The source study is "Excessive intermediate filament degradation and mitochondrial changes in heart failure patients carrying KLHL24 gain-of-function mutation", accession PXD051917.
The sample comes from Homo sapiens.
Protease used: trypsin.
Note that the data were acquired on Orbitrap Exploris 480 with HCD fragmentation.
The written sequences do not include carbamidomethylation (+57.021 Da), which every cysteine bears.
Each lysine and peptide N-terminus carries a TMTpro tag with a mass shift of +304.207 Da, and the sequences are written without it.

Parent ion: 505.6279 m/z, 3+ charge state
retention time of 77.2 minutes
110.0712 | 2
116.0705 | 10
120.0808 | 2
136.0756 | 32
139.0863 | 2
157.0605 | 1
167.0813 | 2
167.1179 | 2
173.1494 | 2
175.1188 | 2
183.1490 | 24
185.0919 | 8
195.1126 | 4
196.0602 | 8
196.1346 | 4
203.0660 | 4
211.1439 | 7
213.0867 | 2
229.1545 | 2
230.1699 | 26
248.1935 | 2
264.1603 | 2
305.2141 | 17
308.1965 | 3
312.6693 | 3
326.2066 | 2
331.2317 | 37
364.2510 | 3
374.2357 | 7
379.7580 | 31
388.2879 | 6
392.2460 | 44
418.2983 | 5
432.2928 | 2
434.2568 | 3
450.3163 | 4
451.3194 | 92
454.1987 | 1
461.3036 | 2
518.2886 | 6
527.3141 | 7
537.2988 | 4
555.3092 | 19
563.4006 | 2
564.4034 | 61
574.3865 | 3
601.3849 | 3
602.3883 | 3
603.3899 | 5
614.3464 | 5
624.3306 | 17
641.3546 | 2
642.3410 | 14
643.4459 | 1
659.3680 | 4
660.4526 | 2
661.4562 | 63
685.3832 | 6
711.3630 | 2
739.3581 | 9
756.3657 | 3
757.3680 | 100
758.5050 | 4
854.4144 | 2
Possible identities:
- SYSDPPLK (almost certain)
Mods: only the fixed ones
Precursor mass error: -1.2 ppm
Matched intensity: 81%
Backbone bonds with an ion: 7 of 7
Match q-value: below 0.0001
Protein: Heterogeneous nuclear ribonucleoprotein F (HNRNPF, P52597)
Species: Homo sapiens
Stretches of unproven order: none
Marked peaks: 136.0756 -> imm Y, 167.1179 -> internal PP-CO, 183.1490 -> internal PL-CO, 185.0919 -> internal DP-CO, 195.1126 -> internal PP, 203.0660 -> internal SD, 211.1439 -> internal PL, 213.0867 -> internal DP, 305.2141 -> intact tag, 308.1965 -> internal PPL, 331.2317 -> y3^2, 364.2510 -> a1, 379.7580 -> y4^2, 392.2460 -> b1, 451.3194 -> y1, 527.3141 -> a2, 537.2988 -> b2-H2O, 555.3092 -> b2, 564.4034 -> y2, 614.3464 -> a3, 624.3306 -> b3-H2O, 642.3410 -> b3, 643.4459 -> y3-H2O, 661.4562 -> y3, 739.3581 -> b4-H2O, 757.3680 -> b4, 758.5050 -> y4, 854.4144 -> b5